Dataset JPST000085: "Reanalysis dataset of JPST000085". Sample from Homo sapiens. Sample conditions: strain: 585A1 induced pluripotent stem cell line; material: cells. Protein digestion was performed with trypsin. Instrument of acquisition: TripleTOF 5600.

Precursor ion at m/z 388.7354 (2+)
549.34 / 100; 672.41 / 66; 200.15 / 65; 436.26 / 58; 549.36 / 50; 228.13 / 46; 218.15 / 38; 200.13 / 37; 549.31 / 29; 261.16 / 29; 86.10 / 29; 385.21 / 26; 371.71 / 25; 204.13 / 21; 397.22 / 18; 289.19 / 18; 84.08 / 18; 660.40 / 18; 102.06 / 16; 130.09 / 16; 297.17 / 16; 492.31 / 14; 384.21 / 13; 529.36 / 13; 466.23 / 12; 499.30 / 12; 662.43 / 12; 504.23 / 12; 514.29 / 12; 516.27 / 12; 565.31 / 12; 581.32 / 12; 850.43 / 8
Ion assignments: {"218.15": "y2 +AK", "289.19": "y3 +A", "436.26": "y4 +F", "549.34": "y5 +L", "662.43": "y6 +L", "228.13": "b2 +NL", "130.09": "y1-17", "86.10": "immonium L/I"}
Candidate sequences:
1) NLLFAAK [confident, 99%]
PTMs: none
Formula: C37H61N9O9
Precursor error: -3.8 ppm
Intensity explained: 36%
Measured neutral mass: 775.456 Da
Order not shown by the fragments: A6-K7